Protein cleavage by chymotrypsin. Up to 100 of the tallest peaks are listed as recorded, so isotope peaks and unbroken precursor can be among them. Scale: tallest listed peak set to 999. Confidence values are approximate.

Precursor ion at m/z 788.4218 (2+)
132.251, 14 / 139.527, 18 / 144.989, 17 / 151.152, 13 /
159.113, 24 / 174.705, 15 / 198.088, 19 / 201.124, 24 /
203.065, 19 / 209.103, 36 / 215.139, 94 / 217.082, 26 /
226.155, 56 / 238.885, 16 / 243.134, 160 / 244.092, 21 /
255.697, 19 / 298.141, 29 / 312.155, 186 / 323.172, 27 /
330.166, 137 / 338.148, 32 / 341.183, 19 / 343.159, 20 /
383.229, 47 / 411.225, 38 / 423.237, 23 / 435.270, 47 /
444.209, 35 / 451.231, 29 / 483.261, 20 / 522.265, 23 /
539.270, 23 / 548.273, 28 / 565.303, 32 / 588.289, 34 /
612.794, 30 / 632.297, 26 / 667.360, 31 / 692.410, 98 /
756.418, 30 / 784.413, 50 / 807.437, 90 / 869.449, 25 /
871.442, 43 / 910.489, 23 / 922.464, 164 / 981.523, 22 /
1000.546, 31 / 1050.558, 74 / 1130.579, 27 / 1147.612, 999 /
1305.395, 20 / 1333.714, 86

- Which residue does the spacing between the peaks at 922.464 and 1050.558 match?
  The interval measures 128.094 and matches lysine (K), residue mass 128.095.

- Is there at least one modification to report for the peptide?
  No, there is none to report.

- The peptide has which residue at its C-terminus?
  F, that is, phenylalanine.

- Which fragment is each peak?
  435.27 y3 +RLF, 692.41 y5 +KE, 807.44 y6 +D, 922.46 y7 +D, 1050.56 y8 +K, 1147.61 y9 +P, 1333.71 y11 +SV, 667.36 y11(2+), 243.13 b2 +LE, 330.17 b3 +S, 1130.58 y9-NH3, 565.30 y9-H2O(2+), 312.16 b3-H2O, 411.23 b4-H2O, 215.14 a2, 217.08 int ES, 226.16 int PK, 341.18 int PKD

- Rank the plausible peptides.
  LESVPKDDKERLF - very high, 99%